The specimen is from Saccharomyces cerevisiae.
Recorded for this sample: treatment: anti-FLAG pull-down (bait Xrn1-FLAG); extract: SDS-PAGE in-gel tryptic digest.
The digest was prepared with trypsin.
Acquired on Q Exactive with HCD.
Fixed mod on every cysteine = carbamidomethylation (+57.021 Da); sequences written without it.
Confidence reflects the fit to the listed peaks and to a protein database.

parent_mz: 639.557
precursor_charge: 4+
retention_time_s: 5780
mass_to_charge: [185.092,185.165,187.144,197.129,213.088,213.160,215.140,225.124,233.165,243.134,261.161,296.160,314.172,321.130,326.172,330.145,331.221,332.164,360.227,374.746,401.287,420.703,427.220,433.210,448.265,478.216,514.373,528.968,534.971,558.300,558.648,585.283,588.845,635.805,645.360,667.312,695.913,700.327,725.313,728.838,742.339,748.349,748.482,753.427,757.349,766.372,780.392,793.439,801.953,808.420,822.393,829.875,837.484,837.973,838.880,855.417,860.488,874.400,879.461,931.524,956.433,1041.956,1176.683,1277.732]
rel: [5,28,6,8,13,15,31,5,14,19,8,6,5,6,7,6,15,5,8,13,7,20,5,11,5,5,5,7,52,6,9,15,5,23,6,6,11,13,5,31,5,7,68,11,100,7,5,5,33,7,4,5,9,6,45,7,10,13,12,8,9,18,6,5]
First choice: VIFLGDYAYGGETTIDGYSSDRR [high]
Modifications: none | From protein: 5'-3' exoribonuclease 1 (XRN1, P22147) | Location: 929-951 | Taxon: Saccharomyces cerevisiae | Neutral mass: 2554.199 Da | Order not shown by the fragments: V1-I2, G5-D6, T14-I15, G17-D21
Fragment assignments: 185.165 a2, 187.144 internal-TI-CO, 197.129 internal-TI-H2O, 213.160 b2, 215.140 internal-TI, 233.165 internal-IF-CO, 261.161 internal-IF, 331.221 y2, 360.227 b3, 420.703 y7++, 433.210 internal-FLGD, 478.216 y8++, 585.283 y10++, 635.805 y11++, 645.360 b6, 700.327 y12++, 728.838 y13++, 748.349 y14-H2O++, 757.349 y14++, 808.420 b7, 822.393 y7-H2O, 829.875 y15-H2O++, 838.880 y15++, 874.400 y16++, 879.461 b8, 1041.956 y19++